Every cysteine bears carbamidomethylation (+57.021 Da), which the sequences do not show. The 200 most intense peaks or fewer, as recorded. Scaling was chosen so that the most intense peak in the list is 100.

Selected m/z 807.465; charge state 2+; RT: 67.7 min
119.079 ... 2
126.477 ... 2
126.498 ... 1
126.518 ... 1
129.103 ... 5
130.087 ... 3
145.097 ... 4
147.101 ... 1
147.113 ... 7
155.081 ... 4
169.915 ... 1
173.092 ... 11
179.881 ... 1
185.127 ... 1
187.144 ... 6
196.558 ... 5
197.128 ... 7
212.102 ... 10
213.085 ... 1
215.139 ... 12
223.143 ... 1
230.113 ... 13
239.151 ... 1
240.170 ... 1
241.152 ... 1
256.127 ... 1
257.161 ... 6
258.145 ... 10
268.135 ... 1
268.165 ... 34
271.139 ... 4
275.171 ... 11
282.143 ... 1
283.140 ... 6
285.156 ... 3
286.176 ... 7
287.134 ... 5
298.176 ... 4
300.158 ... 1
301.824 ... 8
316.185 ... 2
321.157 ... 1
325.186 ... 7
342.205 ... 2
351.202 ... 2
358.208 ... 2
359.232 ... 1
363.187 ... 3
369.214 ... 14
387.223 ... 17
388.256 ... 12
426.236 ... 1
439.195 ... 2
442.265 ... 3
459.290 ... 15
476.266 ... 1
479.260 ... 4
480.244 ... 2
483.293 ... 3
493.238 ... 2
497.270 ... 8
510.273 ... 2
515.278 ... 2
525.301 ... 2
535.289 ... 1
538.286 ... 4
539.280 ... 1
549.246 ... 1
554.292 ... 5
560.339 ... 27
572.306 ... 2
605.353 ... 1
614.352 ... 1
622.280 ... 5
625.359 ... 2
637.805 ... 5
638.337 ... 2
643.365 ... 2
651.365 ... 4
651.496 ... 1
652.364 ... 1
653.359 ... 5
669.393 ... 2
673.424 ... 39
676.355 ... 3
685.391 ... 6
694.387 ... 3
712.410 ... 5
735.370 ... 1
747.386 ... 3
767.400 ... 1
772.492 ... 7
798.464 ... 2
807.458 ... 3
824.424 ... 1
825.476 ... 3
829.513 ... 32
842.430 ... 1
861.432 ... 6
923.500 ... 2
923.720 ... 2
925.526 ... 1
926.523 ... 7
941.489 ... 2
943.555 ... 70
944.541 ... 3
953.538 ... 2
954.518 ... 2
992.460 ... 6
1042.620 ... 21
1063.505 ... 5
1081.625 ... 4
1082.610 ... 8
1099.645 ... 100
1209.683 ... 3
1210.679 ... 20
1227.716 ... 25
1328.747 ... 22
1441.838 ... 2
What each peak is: 147.113 (y(1)) | 275.171 (y(2)) | 388.256 (y(3)) | 459.290 (y(4)) | 560.339 (y(5)) | 673.424 (y(6)) | 772.492 (y(7)) | 829.513 (y(8)) | 943.555 (y(9)) | 1042.620 (y(10)) | 1099.645 (y(11)) | 1227.716 (y(12)) | 614.352 (y(12)²⁺) | 1328.747 (y(13)) | 1441.838 (y(14)) | 173.092 (b(2)) | 286.176 (b(3)) | 387.223 (b(4)) | 515.278 (b(5)) | 572.306 (b(6)) | 842.430 (b(9)) | 941.489 (b(10)) | 129.103 (y(1)-H2O) | 130.087 (y(1)-NH3) | 257.161 (y(2)-H2O) | 258.145 (y(2)-NH3) | 442.265 (y(4)-NH3) | 926.523 (y(9)-NH3) | 1081.625 (y(11)-H2O) | 1082.610 (y(11)-NH3) | 1209.683 (y(12)-H2O) | 1210.679 (y(12)-NH3) | 605.353 (y(12)-H2O²⁺) | 712.410 (y(14)-H2O²⁺) | 155.081 (b(2)-H2O) | 268.165 (b(3)-H2O) | 369.214 (b(4)-H2O) | 497.270 (b(5)-H2O) | 554.292 (b(6)-H2O) | 653.359 (b(7)-H2O) | 767.400 (b(8)-H2O) | 824.424 (b(9)-H2O) | 923.500 (b(10)-H2O) | 145.097 (a(2)) | 798.464 (precursor-H2O²⁺) | 807.458 (precursor²⁺) | 185.127 (internal AL) | 187.144 (internal TL-CO) | 197.128 (internal TL-H2O) | 212.102 (internal TQ-H2O) | 215.139 (internal TL) | 230.113 (internal TQ) | 271.139 (internal GVN) | 285.156 (internal QGV) | 287.134 (internal TQG) | 298.176 (internal TLT-H2O) | 316.185 (internal TLT)
Top candidate: ATLTQGVNGVLTALQK (0.99)
PTMs: none
Monoisotopic mass: 1612.9148 Da
Share of listed intensity explained: 82%
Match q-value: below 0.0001
From protein: Uncharacterized protein (SMACR_01474, A0A8S8ZUC3)
Observed mass: 1612.915 Da

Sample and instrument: Taxonomy: Sordaria macrospora. Experimental condition: strain: R19027 (wild type); genotype: wild type; genome: PRJNA391581; material: mycelium; time: 7 days; medium: BMM liquid medium; method: trypsin digestion, pH 8. Proteins were proteolysed with trypsin.